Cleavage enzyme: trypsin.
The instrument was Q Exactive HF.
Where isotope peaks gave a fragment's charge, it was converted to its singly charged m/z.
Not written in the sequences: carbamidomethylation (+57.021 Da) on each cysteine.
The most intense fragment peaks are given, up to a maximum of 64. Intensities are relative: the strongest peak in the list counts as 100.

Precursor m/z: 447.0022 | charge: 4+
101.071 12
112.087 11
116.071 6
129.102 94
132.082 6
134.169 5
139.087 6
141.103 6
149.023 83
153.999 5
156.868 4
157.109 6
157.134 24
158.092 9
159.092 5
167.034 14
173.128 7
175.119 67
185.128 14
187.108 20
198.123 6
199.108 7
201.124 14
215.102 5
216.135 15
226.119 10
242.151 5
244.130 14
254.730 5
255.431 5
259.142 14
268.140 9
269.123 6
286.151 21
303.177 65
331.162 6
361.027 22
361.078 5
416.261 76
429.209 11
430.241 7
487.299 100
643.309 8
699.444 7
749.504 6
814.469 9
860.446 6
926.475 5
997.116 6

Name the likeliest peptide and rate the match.
KDQGVDLSKDVLALQR (almost certain, 99%)

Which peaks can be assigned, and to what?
{"imm. Q": 101.071, "imm. R-NH3": 112.087, "y1-H2O": 157.109, "LA-CO internal": 157.134, "y1-NH3": 158.092, "LS-CO internal": 173.128, "y1": 175.119, "LA internal": 185.128, "VD-CO internal": 187.108, "LS internal": 201.124, "VD internal": 215.102, "a2": 216.135, "b2-H2O": 226.119, "LQ internal": 242.151, "b2": 244.130, "y2-NH3": 286.151, "y2": 303.177, "SKD internal": 331.162, "y3": 416.261, "b4": 429.209, "y4": 487.299, "b6": 643.309, "y6": 699.444, "y7": 814.469}

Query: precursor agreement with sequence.
m/z calculated: 447.0021. Resulting error: +0.3 ppm.

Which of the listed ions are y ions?
y1, y2, y3, y4, y6 and y7.

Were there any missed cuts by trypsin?
The sequence shows 2: after K1 and K9.

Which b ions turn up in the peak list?
b2, b4 and b6.